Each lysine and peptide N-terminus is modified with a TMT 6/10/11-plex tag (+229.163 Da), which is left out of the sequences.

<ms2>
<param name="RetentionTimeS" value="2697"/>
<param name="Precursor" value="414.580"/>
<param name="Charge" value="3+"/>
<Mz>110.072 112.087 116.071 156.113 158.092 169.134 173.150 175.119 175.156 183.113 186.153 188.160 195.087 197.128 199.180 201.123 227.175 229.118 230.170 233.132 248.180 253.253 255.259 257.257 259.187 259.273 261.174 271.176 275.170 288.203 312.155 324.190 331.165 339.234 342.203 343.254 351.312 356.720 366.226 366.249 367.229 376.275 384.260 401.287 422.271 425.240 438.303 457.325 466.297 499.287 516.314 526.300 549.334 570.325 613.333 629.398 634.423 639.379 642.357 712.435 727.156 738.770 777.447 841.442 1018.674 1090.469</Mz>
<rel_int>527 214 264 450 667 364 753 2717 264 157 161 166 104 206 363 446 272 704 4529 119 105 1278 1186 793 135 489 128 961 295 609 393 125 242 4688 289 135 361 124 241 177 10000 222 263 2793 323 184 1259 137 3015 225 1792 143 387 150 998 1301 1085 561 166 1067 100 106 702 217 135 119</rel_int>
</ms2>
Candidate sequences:
#1 HVM[+15.9949]LDLLR: very strong, 99%
PTMs: oxidation on M3
Monoisotopic mass: 1240.7165 Da
Share of listed intensity explained: 76%
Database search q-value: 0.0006
Measured neutral mass: 1240.718 Da
Stretches of unproven order: none
Marked peaks:
mz,ion
175.12,y1
288.20,y2
401.29,y3
516.31,y4
629.40,y5
367.23,b1
466.30,b2
613.33,b3
841.44,b5
158.09,y1-NH3
271.18,y2-NH3
384.26,y3-NH3
499.29,y4-NH3
712.44,y6-CH4SO
549.33,b3-CH4SO
777.45,b5-CH4SO
339.23,a1
438.30,a2
199.18,internal LL-CO
201.12,internal LD-CO
227.18,internal LL
229.12,internal LD
342.20,internal LDL
110.07,H immonium
112.09,R-NH3 immonium
230.17,whole tag

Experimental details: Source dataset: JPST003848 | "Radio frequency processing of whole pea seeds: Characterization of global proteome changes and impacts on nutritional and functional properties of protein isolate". Organism(s): Lathyrus oleraceus subsp. oleraceus. Sample details: material: seed protein isolate. Enzymatic digestion was performed using trypsin. Instrument | Q Exactive.